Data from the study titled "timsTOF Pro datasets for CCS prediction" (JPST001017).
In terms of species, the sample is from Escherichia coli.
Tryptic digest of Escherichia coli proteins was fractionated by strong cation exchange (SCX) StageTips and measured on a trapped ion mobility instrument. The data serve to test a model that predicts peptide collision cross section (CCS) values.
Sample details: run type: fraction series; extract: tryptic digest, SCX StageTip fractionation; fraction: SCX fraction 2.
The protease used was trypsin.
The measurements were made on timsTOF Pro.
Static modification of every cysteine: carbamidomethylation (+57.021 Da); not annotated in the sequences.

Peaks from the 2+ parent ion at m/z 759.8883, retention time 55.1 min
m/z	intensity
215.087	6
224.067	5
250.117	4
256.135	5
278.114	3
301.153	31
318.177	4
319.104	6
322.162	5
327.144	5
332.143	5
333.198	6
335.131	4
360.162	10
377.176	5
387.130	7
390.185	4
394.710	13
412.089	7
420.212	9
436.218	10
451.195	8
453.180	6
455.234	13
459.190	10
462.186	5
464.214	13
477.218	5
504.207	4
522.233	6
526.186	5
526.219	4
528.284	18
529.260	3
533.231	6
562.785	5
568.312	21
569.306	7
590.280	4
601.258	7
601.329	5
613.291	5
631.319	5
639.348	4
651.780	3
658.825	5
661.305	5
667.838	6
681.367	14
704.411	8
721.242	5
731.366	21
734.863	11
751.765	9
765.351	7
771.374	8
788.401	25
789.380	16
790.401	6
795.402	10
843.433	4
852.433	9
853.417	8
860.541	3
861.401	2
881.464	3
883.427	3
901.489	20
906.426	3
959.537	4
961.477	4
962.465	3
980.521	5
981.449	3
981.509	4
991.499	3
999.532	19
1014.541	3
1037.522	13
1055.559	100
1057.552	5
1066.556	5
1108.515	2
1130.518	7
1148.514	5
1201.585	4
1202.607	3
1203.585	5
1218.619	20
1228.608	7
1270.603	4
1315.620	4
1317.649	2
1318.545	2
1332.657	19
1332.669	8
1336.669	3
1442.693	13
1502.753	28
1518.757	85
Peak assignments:
301.15,b(3)
318.18,y(3)
335.13,int. NYG
394.71,y(7)++
436.22,a(4)
455.23,y(4)
464.21,b(4)
504.21,b(5)-NH3
528.28,y(10)++
568.31,y(5)
601.26,b(6)-NH3
681.37,int. PLGYIH
731.37,b(7)
771.37,b(8)-NH3
788.40,b(8)
901.49,y(8)
981.51,y(9)-NH3
1055.56,y(10)
1201.59,b(11)
1218.62,y(11)
1315.62,b(12)
1332.67,y(12)
1518.76,prec
Plausible peptides:
#1 SVNYGPLGYIHNGK 99%
Modifications: none
Calculated mass: 1517.7627 Da
Explained intensity: 49%
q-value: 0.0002
Taxon: Escherichia coli
Order not shown by the fragments: S1-V2, G5-P6, G13-K14